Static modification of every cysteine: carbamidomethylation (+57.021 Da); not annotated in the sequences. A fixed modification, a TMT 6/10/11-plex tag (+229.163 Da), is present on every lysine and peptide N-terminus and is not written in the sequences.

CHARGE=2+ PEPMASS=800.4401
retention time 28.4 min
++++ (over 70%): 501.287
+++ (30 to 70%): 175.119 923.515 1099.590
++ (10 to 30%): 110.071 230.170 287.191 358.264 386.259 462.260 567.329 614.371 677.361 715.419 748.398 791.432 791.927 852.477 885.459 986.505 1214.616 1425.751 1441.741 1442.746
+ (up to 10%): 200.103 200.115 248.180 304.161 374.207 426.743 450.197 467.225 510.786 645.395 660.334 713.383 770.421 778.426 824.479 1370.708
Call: GVDITHAPIYER
Posterior probability: 99%
Modified residues: only the fixed ones | Calculated monoisotopic mass: 1598.8619 Da | Mass error: +2.3 ppm | Share of listed intensity explained: 88% | Backbone bonds with an ion: 11 of 11 | Protein match: ABC transporter ATP-binding protein (DQK91_11760, A0A6P1ZJG6) | Residues: 64-75 | Protein's organism: Oceanidesulfovibrio marinus | Precursor neutral mass: 1598.866 Da
Assigned peaks: imm H (110.071), y1 (175.119), cleaved tag (230.170), b1 (287.191), y2 (304.161), a2 (358.264), int PIY (374.207), b2 (386.259), b6^2 (426.743), y3-NH3 (450.197), b7^2 (462.260), y3 (467.225), b3 (501.287), b8^2 (510.786), b9^2 (567.329), b4 (614.371), y5-NH3 (660.334), y5 (677.361), b11^2 (713.383), b5 (715.419), y6 (748.398), prec-H2O^2 (791.432), prec-NH3^2 (791.927), a6 (824.479), b6 (852.477), y7 (885.459), b7 (923.515), y8 (986.505), y9 (1099.590), y10 (1214.616), b11 (1425.751)

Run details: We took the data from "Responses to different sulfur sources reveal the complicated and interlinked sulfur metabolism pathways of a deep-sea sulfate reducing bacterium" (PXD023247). Source organism: Oceanidesulfovibrio marinus. The sample: run type: fraction series; strain: CS1; material: cells. The peptides come from proteins digested with trypsin. Mass spectrometer Q Exactive Plus, fragmentation HCD.